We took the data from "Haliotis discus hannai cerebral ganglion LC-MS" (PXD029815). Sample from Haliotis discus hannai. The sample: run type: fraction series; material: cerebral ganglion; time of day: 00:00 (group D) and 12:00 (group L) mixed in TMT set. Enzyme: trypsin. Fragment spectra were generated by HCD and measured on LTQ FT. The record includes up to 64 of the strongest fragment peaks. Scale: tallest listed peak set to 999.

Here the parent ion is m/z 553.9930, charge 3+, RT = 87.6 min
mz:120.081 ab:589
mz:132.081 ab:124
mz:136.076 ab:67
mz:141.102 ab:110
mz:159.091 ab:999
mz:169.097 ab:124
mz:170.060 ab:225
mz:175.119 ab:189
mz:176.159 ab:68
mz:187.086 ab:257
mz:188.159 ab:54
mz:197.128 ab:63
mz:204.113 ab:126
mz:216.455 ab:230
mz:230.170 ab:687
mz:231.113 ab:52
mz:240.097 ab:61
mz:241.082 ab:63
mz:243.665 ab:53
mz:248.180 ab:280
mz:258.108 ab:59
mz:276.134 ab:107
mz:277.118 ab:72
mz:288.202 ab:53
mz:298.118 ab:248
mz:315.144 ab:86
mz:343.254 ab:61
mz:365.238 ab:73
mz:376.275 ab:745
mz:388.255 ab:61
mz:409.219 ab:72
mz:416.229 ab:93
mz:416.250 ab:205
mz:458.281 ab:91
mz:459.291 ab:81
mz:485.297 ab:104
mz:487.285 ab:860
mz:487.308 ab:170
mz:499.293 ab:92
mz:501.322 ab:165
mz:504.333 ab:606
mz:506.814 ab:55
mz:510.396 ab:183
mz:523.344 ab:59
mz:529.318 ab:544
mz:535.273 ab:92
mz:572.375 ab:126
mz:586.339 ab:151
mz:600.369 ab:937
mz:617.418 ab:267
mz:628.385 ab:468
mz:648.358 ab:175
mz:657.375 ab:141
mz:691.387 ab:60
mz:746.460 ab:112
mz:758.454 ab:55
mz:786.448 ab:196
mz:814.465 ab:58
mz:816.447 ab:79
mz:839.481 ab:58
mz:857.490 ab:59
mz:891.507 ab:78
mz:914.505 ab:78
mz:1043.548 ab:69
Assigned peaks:
  159.091 imm(W)
  230.170 intact tag
  240.097 internal-QE-H2O
  258.108 internal-QE
  315.144 internal-WQ
  376.275 y(1)
  388.255 a(1)
  416.250 b(1)
  459.291 a(2)
  487.285 b(2)
  487.308 y(2)-NH3
  504.333 y(2)
  572.375 a(3)
  600.369 b(3)
  617.418 y(3)
  746.460 y(4)
  758.454 a(4)
  786.448 b(4)
  857.490 y(5)-NH3
  914.505 b(5)
  1043.548 b(6)
Top hit: (tmt)-WAIWQELQK(tmt)
Match confidence: firm, 99%
Precursor error: +1.3 ppm
Intensity explained: 52%
Backbone bonds with an ion: 8 of 8
Peptide ends: one end was not made by the enzyme